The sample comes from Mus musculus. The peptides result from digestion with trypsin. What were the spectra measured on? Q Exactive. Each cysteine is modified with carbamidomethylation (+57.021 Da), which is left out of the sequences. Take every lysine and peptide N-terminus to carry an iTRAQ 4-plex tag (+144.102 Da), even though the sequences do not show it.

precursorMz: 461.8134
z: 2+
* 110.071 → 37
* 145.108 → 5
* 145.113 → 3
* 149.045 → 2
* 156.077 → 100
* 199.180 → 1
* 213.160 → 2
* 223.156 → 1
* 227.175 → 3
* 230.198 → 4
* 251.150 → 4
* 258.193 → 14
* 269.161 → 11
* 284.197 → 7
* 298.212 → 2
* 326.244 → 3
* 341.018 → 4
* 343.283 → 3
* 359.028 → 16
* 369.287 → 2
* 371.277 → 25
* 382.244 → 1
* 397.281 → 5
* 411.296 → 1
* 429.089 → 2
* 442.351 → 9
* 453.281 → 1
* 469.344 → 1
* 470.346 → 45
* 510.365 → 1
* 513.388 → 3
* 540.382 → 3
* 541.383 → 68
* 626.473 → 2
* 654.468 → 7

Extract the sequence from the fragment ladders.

In neutral form, the 2+ precursor at m/z 461.8134 has a mass of 921.612 Da.

In the y series, reading runs from the C-terminus and begins at water plus a proton (19.018):
y1 156.077: +137.059 = H
y2 269.161: +113.084 = L/I
y3 382.244: +113.083 = L/I
y4 453.281: +71.037 = A
Delta (MH+ - last y): 469.34 = a gap (residues unknown)

Reading from the N-terminal end, the b series starts at a proton (1.007):
b1 258.193: +257.186 = L/I with the terminal +144.10
b2 371.277: +113.084 = L/I
b3 470.346: +99.069 = V
b4 541.383: +71.037 = A
b5 654.468: +113.085 = L/I
Delta mass, final b ion to full peptide (MH+ minus water): 250.14 = perhaps H + L/I (order unknown)

matched_peptide = LLVALLH; calculated_mass = 921.613 Da. These steps cannot tell L from I.

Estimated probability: 0.99
Peak assignments: 156.077 y1 | 541.383 b4 | 470.346 b3 | 110.071 H immonium | 371.277 b2 | 258.193 b1 | 269.161 y2 | 442.351 a3 | 654.468 b5 | 284.197 internal-LVA | 145.108 cleaved tag | 397.281 internal-LVAL | 251.150 y2-H2O | 230.198 a1 | 343.283 a2 | 513.388 a4 | 227.175 internal-LL | 298.212 internal-ALL | 626.473 a5 | 213.160 internal-LV | 453.281 y4 | 199.180 internal-LL-CO | 382.244 y3